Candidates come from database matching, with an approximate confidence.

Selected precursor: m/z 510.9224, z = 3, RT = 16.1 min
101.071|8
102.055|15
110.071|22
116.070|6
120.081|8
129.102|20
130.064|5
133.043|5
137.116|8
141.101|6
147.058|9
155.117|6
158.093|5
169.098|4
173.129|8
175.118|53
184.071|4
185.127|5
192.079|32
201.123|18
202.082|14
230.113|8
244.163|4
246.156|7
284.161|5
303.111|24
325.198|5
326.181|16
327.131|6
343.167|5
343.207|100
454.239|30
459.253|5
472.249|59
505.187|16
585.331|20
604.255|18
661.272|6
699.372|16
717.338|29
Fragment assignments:
343.207	y3
472.249	y4
175.118	y1
454.239	y4-H2O
585.331	y5
201.123	b2
326.181	y3-NH3
699.372	y6
102.055	E immonium
202.082	int(SN)
173.129	a2
101.071	Q immonium
230.113	int(TQ)
246.156	y2
141.101	int(PA-CO)
158.093	y1-NH3
325.198	y3-H2O
284.161	b3-H2O
169.098	int(PA)
184.071	int(SN-H2O)
ID: LSTQSNSNNIEPAR (99%)
Mass error: +1.3 ppm | Intensity explained: 63% | Backbone bonds with an ion: 7 of 13 | Protein match: E3 ubiquitin-protein ligase TRIP12 (TRIP12, Q14669) | Position in protein: 1053-1066 | Measured neutral mass: 1529.745 Da | Order not fixed by the main ion series: L1-S2, T3-N8

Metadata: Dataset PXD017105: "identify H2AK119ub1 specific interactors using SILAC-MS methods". Sample from Homo sapiens. Sample conditions: strain: HEK293T; material: nuclear extract pull-down; extract: mononucleosome pull-down, in-gel digest; bait: H2AK119ub1 mononucleosome and unmodified H2A mononucleosome mixed. The proteins had been digested by trypsin. Spectra were recorded on Q Exactive using HCD fragmentation.